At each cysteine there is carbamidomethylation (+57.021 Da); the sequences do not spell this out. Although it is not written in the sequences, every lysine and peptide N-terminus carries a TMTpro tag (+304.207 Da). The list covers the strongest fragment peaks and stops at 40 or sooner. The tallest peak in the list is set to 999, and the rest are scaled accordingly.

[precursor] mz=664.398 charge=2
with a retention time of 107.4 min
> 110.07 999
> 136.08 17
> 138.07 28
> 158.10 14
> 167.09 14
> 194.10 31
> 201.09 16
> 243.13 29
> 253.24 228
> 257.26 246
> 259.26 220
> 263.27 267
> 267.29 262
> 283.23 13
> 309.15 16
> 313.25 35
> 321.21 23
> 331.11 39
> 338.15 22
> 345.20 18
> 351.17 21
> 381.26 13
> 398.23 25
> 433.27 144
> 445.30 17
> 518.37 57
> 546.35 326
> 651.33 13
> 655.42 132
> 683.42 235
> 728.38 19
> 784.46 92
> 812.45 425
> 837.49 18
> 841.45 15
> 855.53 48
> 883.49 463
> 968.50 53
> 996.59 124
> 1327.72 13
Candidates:
1) QLHEAIVTL	0.98
Modified residues: only the fixed ones
Formula: C54[13C]7H103N13[15N]2O17
Calculated monoisotopic mass: 1326.7832 Da
Bond coverage: 6 of 8
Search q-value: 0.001
Protein match: Leucine-rich PPR motif-containing protein, mitochondrial (Lrpprc, G3GV47)
Location: 806-814
Neutral mass: 1326.781 Da
Specificity: one end was not made by the enzyme
Residues whose order the peaks leave open: V7-L9
Peak labels: 445.30 -> y4; 433.27 -> b1; 546.35 -> b2; 683.42 -> b3; 812.45 -> b4; 883.49 -> b5; 996.59 -> b6; 518.37 -> a2; 655.42 -> a3; 784.46 -> a4; 110.07 -> imm(H)

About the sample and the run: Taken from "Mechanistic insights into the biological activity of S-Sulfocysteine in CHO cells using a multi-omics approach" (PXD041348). Source species: Cricetulus griseus. Conditions of this sample: run type: fraction series; strain: CHO-K1 GS; material: cells; extract: tryptic peptides, high pH reversed-phase fraction; fraction: fraction 2. Enzyme: trypsin. Run on timsTOF Pro.